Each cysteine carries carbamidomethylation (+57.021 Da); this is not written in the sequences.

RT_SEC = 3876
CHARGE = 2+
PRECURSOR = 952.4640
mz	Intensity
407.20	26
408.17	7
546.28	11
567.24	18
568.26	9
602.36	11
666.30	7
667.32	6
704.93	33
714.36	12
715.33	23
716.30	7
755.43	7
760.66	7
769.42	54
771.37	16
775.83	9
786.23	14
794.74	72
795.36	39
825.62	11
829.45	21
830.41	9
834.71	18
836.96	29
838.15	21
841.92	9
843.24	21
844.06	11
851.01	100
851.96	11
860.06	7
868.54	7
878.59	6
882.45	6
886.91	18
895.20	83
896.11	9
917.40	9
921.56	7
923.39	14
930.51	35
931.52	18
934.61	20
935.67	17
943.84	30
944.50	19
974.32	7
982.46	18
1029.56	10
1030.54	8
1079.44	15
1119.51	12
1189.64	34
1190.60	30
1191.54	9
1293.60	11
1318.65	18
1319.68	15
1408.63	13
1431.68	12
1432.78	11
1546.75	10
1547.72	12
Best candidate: DNKDLECVTNLQEVAR, 0.99
PTMs: only the fixed ones; Calculated mass: 1902.9105 Da; Precursor mass error: +1.5 ppm; Explained intensity: 32%; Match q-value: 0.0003; Specificity: one end was not made by the enzyme
Matched peaks:
- 602.36: y5
- 829.45: y7
- 930.51: y8
- 1029.56: y9
- 1189.64: y10
- 1318.65: y11
- 1431.68: y12
- 1546.75: y13
- 895.20: y15^2+
- 974.32: b8
- 715.33: b6 or y6
- 943.84: precursor-18^2+
- 830.41: y7 M+1
- 931.52: y8 M+1
- 1030.54: y9 M+1
- 1190.60: y10 M+1
- 1319.68: y11 M+1
- 1432.78: y12 M+1

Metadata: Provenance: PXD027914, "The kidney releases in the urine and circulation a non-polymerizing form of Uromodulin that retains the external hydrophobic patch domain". The sample was sourced from Homo sapiens. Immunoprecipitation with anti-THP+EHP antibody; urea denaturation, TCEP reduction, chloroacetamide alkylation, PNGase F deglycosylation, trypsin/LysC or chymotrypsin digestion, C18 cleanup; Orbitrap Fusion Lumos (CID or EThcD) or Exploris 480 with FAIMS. The sample: method: Orbitrap Fusion Lumos, chymotrypsin digest, CID. Peptides were produced with chymotrypsin as the protease. Ion dissociation was performed by CID. Fragment m/z values are accurate only to about 0.5.